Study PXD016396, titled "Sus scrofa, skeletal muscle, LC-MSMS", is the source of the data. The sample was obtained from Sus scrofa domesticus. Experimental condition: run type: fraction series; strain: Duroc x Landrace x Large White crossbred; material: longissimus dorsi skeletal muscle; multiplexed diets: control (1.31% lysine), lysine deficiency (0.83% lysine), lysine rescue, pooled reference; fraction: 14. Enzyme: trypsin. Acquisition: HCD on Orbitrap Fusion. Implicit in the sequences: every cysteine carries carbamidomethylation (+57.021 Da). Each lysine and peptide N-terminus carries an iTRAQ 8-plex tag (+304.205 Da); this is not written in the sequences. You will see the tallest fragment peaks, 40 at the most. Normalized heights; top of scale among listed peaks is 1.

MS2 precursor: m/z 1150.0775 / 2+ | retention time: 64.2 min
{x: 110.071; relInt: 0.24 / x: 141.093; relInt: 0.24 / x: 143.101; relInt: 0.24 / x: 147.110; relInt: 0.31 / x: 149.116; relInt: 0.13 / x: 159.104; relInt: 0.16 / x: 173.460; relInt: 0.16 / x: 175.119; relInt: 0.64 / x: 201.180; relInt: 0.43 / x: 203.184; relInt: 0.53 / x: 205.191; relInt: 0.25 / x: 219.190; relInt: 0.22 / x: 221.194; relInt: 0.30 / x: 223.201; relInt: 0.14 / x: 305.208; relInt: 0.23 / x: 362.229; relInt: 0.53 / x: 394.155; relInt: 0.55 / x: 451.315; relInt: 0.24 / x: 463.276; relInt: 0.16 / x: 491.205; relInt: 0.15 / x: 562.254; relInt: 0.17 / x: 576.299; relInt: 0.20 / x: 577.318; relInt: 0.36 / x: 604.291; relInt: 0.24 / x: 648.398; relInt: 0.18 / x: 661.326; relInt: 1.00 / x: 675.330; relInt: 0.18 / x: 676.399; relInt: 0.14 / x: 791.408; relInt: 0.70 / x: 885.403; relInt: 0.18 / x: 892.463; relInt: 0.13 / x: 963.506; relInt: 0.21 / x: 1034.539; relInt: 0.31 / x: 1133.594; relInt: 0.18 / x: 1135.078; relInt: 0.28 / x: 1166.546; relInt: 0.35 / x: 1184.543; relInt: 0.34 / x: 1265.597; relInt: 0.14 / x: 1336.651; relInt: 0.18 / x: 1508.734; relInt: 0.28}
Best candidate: GTGGVDTAAVGSVFDVSNADR 0.99
Calculated mass: 2298.1395 Da | Explained intensity: 49% | Bonds covered: 12 of 20
Explained peaks: {"175.119": "y_1", "362.229": "b_1", "463.276": "b_2", "562.254": "y_5", "577.318": "b_4", "648.398": "a_5", "661.326": "y_6", "676.399": "b_5", "791.408": "b_6", "892.463": "b_7", "963.506": "b_8", "1034.539": "b_9", "1133.594": "b_10", "1166.546": "y_11", "1265.597": "y_12", "1336.651": "y_13", "1508.734": "y_15"}